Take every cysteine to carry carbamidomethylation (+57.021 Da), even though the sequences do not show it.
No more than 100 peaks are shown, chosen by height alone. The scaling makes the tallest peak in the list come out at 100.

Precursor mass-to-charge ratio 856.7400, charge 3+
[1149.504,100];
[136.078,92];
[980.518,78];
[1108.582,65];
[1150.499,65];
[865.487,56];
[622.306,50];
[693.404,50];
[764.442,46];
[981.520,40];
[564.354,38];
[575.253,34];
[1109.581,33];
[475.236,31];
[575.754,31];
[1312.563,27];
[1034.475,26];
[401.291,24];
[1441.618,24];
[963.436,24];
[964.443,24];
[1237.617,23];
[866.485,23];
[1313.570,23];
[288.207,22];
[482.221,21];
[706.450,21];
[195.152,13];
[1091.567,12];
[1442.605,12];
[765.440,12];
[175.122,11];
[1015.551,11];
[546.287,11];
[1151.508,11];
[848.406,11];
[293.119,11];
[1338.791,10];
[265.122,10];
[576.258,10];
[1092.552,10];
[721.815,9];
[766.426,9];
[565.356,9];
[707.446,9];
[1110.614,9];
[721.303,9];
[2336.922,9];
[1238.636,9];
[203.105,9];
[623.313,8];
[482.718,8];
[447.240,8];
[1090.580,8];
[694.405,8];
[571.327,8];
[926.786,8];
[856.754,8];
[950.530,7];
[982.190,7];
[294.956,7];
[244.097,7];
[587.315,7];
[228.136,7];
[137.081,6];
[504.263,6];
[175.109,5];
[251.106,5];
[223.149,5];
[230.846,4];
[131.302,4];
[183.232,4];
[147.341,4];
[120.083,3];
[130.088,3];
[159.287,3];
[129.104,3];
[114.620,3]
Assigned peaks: [(175.122, "y1 +R"), (288.207, "y2 +L"), (401.291, "y3 +L"), (564.354, "y4 +Y"), (693.404, "y5 +E"), (764.442, "y6 +A"), (865.487, "y7 +T"), (980.518, "y8 +D"), (1108.582, "y9 +Q"), (1237.617, "y10 +E"), (1090.580, "y9-H2O"), (1091.567, "y9-NH3"), (546.287, "y9-NH3(2+)"), (721.815, "b12-H2O(2+)"), (244.097, "internal-QD"), (265.122, "internal-YE-CO"), (293.119, "internal-YE"), (120.083, "F immonium"), (136.078, "Y immonium"), (137.081, "Y immonium+i"), (565.356, "y4+i"), (694.405, "y5+i"), (765.440, "y6+i"), (866.485, "y7+i"), (981.520, "y8+i"), (1109.581, "y9+i")]
Peptide matches:
1. KIDHFPEDADYEQDTAEYLLR [0.99]
Precursor error: +6.4 ppm | Share of listed intensity explained: 48% | From protein: Voltage-dependent calcium channel gamma-3 subunit (CACNG3, O60359) | Protein's organism: Homo sapiens | Observed mass: 2567.198 Da | Order not shown by the fragments: K1-Y11

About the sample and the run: Organism: Homo sapiens. Protease for the digest: trypsin. Fragment ions were generated by HCD.